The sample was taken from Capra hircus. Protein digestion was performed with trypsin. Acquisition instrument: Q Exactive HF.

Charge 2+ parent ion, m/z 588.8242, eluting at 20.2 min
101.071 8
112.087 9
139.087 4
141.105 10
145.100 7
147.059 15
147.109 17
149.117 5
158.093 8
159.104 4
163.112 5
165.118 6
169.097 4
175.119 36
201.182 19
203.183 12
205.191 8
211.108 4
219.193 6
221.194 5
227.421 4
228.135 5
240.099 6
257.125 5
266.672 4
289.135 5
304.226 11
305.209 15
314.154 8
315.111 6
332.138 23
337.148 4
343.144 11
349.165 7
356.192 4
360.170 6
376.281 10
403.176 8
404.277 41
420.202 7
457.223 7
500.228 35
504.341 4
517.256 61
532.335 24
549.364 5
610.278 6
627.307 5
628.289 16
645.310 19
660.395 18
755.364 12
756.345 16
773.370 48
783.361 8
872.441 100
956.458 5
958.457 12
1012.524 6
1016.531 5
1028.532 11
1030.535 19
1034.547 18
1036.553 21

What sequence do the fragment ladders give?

The precursor has m/z 588.8242 and charge 2+, which gives a neutral mass of 1175.634 Da.

Series: y; read from: C-terminus; start: water plus a proton (19.018):
y1 175.119: +156.101 = R
y 349.165: +174.046 = maybe S + S
y 420.202: +71.037 = A
y 517.256: +97.054 = P
y 645.310: +128.054 = Q
y 773.370: +128.060 = Q
Beyond the last y ion, up to the whole peptide (MH+): 403.27 = V with the terminal +304.21

From a start of one proton (1.007), the b ions read from the N-terminal end:
b1 404.277: +403.270 = V with the terminal +304.21
b2 532.335: +128.058 = Q
b3 660.395: +128.060 = Q

These steps get as far as [+304.2054]-VQQPA<gap 174.046>R, leaving the gaps open.

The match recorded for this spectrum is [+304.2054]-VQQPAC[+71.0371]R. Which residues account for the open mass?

Gap 174.046 -> C[+71.0371] (174.046)
Whole peptide: calculated 1175.639 Da, measured 1175.634.

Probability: 0.90
Annotated peaks:
101.071,imm Q
112.087,imm R-17
158.093,y1-17
169.097,internal PA
175.119,y1
257.125,internal QQ
305.209,cleaved tag
332.138,y2-17
343.144,internal PAC[+71.0371]
349.165,y2
376.281,a1
403.176,y3-17
404.277,b1
420.202,y3
500.228,y4-17
504.341,a2
517.256,y4
532.335,b2
628.289,y5-17
645.310,y5
660.395,b3
756.345,y6-17
773.370,y6